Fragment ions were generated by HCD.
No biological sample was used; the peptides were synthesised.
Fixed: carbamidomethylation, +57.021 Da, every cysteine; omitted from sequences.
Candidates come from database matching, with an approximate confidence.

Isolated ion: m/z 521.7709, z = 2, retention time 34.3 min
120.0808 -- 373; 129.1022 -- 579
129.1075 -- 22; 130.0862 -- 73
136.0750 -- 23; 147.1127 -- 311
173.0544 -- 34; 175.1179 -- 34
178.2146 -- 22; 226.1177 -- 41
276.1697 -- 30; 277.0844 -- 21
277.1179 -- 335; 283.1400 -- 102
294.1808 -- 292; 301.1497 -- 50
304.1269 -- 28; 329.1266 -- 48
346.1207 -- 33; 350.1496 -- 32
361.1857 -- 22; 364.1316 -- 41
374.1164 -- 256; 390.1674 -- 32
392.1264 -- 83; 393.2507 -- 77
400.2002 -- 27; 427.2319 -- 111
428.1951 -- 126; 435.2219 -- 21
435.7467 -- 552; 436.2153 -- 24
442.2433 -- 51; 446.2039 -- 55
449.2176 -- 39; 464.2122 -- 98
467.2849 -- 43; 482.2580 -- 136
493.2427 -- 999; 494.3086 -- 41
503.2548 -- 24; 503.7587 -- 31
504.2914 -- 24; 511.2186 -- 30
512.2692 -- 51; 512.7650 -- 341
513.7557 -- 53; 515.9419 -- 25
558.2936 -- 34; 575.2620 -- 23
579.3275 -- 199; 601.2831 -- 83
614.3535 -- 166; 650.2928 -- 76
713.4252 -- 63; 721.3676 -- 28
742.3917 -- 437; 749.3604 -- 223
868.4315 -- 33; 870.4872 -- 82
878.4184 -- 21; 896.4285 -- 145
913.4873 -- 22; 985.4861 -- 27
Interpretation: GDKYWVFK - near certain, 99%
Modified residues: none; Elemental formula: C52H71N11O12; Theoretical neutral mass: 1041.5284 Da; Share of listed intensity explained: 59%; Cleavages seen: 6 of 7; Precursor neutral mass: 1041.527 Da; Order not shown by the fragments: G1-D2
Peak annotations:
120.0808 -- 373 immonium F; 129.1022 -- 579 y1-H2O+
129.1075 -- 22 ?; 130.0862 -- 73 y1-NH3+
136.0750 -- 23 immonium Y; 147.1127 -- 311 y1+
173.0544 -- 34 b2+; 175.1179 -- 34 ?
178.2146 -- 22 ?; 226.1177 -- 41 ?
276.1697 -- 30 y2-H2O+; 277.0844 -- 21 ?
277.1179 -- 335 ?; 283.1400 -- 102 b3-H2O+
294.1808 -- 292 y2+; 301.1497 -- 50 b3+
304.1269 -- 28 ?; 329.1266 -- 48 ?
346.1207 -- 33 ?; 350.1496 -- 32 int YW
361.1857 -- 22 ?; 364.1316 -- 41 ?
374.1164 -- 256 ?; 390.1674 -- 32 ?
392.1264 -- 83 ?; 393.2507 -- 77 y3+
400.2002 -- 27 ?; 427.2319 -- 111 y6-NH3++
428.1951 -- 126 ?; 435.2219 -- 21 ?
435.7467 -- 552 y6++; 436.2153 -- 24 a4+
442.2433 -- 51 ?; 446.2039 -- 55 b4-H2O+
449.2176 -- 39 int YWV; 464.2122 -- 98 b4+
467.2849 -- 43 ?; 482.2580 -- 136 ?
493.2427 -- 999 ?; 494.3086 -- 41 ?
503.2548 -- 24 ?; 503.7587 -- 31 ?
504.2914 -- 24 ?; 511.2186 -- 30 ?
512.2692 -- 51 ?; 512.7650 -- 341 p-H2O++
513.7557 -- 53 ?; 515.9419 -- 25 ?
558.2936 -- 34 ?; 575.2620 -- 23 ?
579.3275 -- 199 y4+; 601.2831 -- 83 ?
614.3535 -- 166 ?; 650.2928 -- 76 b5+
713.4252 -- 63 ?; 721.3676 -- 28 a6+
742.3917 -- 437 y5+; 749.3604 -- 223 b6+
868.4315 -- 33 a7+; 870.4872 -- 82 y6+
878.4184 -- 21 b7-H2O+; 896.4285 -- 145 b7+
913.4873 -- 22 ?; 985.4861 -- 27 ?